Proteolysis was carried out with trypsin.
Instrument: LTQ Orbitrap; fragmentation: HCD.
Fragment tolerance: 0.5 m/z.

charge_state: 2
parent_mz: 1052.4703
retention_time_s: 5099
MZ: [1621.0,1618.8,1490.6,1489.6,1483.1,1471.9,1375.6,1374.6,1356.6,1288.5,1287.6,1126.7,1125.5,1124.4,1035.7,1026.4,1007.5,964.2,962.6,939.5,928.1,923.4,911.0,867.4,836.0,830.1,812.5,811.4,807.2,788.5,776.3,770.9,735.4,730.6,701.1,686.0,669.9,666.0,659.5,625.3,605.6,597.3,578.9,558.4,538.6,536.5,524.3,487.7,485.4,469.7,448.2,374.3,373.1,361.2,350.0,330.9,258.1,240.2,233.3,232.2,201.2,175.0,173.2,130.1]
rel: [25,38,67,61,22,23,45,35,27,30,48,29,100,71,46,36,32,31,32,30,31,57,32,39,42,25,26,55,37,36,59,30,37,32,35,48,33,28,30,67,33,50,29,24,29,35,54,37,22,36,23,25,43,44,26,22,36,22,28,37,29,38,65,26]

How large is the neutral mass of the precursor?
It comes to 2102.926 Da, via (m/z − 1.00728) × 2.

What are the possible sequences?
SIGDLEDSYGQQWTYEGR
Assignment confidence: firm
Other candidates: -

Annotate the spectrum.
175.0,y1
232.2,y2
361.2,y3
524.3,y4
625.3,y5
811.4,y6
939.5,y7
1124.4,y9
1287.6,y10
1374.6,y11
1489.6,y12
1618.8,y13
201.2,b2
258.1,b3
373.1,b4
1356.6,y11-H2O
240.2,b3-H2O
597.3,b6-H2O
173.2,a2
812.5,y6 isotope
1288.5,y10 isotope
1490.6,y12 isotope

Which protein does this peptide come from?
Sodium/potassium-transporting ATPase subunit alpha (atp1a1a.2, Q9DGL4), residues 894 to 911.

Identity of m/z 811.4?
The ion y6 accounts for m/z 811.4: the last 6 residues (WTYEGR), charge 1+.